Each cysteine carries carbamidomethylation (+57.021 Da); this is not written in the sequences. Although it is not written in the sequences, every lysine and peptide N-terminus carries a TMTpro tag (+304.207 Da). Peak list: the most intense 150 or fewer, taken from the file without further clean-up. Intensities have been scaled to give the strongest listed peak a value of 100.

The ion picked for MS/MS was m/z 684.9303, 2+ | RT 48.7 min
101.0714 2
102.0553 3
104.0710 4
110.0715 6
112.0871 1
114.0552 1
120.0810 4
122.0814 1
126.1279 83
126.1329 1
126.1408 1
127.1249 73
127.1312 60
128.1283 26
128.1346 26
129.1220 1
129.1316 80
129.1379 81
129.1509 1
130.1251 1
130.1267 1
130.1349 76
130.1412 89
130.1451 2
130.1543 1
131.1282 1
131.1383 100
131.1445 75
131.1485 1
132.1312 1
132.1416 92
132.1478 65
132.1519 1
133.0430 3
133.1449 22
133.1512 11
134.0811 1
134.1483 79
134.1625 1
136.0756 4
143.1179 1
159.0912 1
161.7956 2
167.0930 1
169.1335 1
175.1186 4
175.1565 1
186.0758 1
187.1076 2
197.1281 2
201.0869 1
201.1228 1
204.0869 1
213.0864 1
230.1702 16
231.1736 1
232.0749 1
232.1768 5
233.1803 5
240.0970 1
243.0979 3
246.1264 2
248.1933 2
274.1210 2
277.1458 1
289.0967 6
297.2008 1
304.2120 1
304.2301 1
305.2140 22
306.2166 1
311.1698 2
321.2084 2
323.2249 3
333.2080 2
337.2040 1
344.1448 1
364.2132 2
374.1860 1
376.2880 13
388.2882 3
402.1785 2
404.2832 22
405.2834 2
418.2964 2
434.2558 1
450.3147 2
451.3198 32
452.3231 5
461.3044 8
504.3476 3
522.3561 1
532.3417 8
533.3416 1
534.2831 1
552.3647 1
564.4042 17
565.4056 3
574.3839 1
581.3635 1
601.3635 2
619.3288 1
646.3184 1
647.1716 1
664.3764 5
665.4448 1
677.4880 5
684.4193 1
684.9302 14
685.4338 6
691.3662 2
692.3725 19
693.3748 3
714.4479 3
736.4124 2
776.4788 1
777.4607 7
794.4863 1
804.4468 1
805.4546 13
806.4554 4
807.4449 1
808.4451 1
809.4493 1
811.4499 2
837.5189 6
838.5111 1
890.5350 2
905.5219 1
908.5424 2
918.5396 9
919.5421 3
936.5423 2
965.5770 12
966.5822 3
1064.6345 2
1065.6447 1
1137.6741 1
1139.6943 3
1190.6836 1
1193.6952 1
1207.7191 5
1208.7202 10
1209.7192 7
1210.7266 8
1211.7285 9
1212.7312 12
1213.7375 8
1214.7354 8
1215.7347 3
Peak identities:
  451.3198 y1
  564.4042 y2
  677.4880 y3
  837.5189 y4
  965.5770 y6
  404.2832 b1
  461.3044 b2
  532.3417 b3
  692.3725 b4
  805.4546 b5
  918.5396 b6
  376.2880 a1
  504.3476 a3
  664.3764 a4
  777.4607 a5
  684.9302 precursor^2
  232.0749 int. AC
  246.1264 int. CI-CO
  274.1210 int. CI
  289.0967 int. GAC
  402.1785 int. GACI
  133.0430 Imm-C(cam)
  305.2140 whole tag
  126.1279 reporter
  126.1329 reporter
  127.1249 reporter
  127.1312 reporter
  128.1283 reporter
  128.1346 reporter
  129.1316 reporter
  129.1379 reporter
  130.1349 reporter
  130.1412 reporter
  130.1451 reporter
  131.1383 reporter
  131.1445 reporter
  131.1485 reporter
  132.1416 reporter
  132.1478 reporter
  132.1519 reporter
  133.1449 reporter
  133.1512 reporter
  134.1483 reporter
  306.2166 whole tag M+1
  405.2834 b1 M+1
  452.3231 y1 M+1
  533.3416 b3 M+1
  565.4056 y2 M+1
  685.4338 precursor^2 M+1
  693.3748 b4 M+1
  806.4554 b5 M+1
  919.5421 b6 M+1
  966.5822 y6 M+1
Proposed peptide: VGACILK [almost certain, 99%]
Calculated mass: 1367.8456 Da
Share of listed intensity explained: 85%
Organism: Homo sapiens
Stretches of unproven order: none

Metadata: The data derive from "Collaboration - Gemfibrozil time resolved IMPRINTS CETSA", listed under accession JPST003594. Material from Homo sapiens was analysed. Time-resolved IMPRINTS-CETSA (thermal shift proteomics) study of PC3 prostate cancer cells treated with 1 mM gemfibrozil, to find proteins whose thermal stability changes over time after treatment. DMSO control and four treatment times (30 min, 2 h, 6 h, 12 h) in three biological replicates were TMT16-multiplexed per heating temperature and fractionated before LC-MS. Sample details: strain: PC3; fraction: 18. The proteins were cleaved with trypsin. Acquired on Q Exactive with HCD.